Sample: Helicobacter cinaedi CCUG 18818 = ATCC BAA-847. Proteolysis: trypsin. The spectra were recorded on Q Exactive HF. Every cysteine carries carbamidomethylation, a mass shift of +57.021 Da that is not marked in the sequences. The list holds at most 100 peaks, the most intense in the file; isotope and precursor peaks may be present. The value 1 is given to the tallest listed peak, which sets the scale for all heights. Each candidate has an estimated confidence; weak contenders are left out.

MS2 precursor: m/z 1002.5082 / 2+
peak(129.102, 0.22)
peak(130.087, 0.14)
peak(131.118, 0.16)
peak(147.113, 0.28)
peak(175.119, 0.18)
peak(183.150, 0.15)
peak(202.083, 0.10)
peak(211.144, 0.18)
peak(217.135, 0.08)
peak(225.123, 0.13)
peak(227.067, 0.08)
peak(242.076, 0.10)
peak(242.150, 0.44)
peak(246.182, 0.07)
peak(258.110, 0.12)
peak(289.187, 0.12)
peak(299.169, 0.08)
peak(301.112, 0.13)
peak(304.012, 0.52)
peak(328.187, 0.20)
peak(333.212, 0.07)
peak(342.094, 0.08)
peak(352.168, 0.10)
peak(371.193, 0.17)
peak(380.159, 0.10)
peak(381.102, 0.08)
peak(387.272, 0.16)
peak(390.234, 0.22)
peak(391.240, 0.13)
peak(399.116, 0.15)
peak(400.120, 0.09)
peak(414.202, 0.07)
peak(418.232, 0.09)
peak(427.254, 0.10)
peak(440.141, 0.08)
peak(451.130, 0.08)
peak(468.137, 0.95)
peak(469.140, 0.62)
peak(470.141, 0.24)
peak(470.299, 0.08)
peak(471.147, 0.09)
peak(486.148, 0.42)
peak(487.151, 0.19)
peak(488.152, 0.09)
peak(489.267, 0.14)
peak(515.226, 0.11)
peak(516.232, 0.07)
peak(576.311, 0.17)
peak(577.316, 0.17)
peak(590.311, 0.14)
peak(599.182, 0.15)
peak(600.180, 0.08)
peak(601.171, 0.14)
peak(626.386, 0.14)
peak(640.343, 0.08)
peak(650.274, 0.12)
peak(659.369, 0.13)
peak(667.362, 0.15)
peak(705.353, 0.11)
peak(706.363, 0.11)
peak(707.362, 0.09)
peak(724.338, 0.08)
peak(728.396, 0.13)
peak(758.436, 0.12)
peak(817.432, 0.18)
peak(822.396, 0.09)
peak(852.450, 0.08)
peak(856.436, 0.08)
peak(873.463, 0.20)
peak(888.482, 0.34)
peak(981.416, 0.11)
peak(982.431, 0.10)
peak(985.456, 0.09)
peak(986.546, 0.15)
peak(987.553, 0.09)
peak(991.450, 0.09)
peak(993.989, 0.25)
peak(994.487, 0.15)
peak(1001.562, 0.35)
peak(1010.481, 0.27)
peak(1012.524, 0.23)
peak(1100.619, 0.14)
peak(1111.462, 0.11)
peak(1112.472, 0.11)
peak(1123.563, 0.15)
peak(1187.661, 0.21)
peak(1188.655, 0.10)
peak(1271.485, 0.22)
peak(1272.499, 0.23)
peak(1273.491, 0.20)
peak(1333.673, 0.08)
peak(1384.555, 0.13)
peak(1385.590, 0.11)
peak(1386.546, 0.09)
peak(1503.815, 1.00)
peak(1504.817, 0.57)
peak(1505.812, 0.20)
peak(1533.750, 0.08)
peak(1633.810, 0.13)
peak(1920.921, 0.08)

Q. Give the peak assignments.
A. 129.102 y1-H2O, 130.087 y1-NH3, 147.113 y1, 225.123 b2-NH3, 242.150 b2, 289.187 y3, 299.169 int IAN, 371.193 b3, 418.232 y4, 489.267 y5, 590.311 y6, 817.432 y8, 888.482 y9, 985.456 b9-H2O, 993.989 precursor-NH3^2, 994.487 precursor-NH3^2 M+1, 1100.619 y11, 1187.661 y12, 1188.655 y12 M+1, 1633.810 y16

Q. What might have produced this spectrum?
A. IQETTDESVIANLTAEAAK
P(correct): 0.99